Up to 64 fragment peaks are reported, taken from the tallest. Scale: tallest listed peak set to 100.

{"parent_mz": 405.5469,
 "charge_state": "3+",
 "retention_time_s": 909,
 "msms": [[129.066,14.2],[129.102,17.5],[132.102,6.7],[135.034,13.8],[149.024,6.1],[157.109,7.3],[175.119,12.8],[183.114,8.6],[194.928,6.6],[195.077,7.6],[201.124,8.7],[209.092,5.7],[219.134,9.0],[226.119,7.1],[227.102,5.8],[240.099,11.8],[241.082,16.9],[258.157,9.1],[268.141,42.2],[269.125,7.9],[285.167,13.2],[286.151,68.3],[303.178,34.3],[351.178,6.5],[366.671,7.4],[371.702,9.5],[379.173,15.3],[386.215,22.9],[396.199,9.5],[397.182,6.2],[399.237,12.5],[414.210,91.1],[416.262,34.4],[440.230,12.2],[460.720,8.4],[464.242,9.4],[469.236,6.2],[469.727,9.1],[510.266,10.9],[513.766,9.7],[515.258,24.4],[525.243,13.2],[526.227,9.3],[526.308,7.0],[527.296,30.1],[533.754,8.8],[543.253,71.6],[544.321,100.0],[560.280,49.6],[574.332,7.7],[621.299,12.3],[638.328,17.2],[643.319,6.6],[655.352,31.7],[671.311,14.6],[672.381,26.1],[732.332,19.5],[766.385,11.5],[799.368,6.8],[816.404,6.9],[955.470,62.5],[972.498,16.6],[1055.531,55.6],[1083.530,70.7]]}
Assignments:
- y2 +RQ, 303.178
- y3 +L, 416.262
- y4 +Q, 544.321
- y5 +Q, 672.381
- b3 +QER, 414.210
- b4 +E, 543.253
- b5 +Q, 671.311
- b6 +Q, 799.368
- y1-H2O, 129.066
- y2-H2O, 285.167
- y2-NH3, 286.151
- y3-NH3, 399.237
- y4-H2O, 526.308
- y4-NH3, 527.296
- y5-NH3, 655.352
- b2-H2O, 240.099
- b2-NH3, 241.082
- b3-H2O, 396.199
- b3-NH3, 397.182
- b4-H2O, 525.243
- b4-NH3, 526.227
- a3, 386.215
- a4, 515.258
- a5, 643.319
Ranking:
  QEREQQLRQ	likely
  REQEQQRQL	long shot
Different peptides fit this precursor.
Precursor neutral mass: 1213.619 Da

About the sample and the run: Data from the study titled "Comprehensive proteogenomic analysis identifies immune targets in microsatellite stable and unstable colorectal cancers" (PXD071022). The material is from Homo sapiens. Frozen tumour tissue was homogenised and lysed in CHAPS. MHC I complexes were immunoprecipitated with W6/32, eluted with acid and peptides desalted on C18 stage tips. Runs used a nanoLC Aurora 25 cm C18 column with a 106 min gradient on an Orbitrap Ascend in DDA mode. Sample conditions: material: primary tumor tissue (colon); clinical group: colorectal adenocarcinoma; extract: HLA class I peptides (W6/32 immunoprecipitation). Protease treatment was omitted before the peptides were measured. The mass spectrometer used for acquisition was Orbitrap Ascend.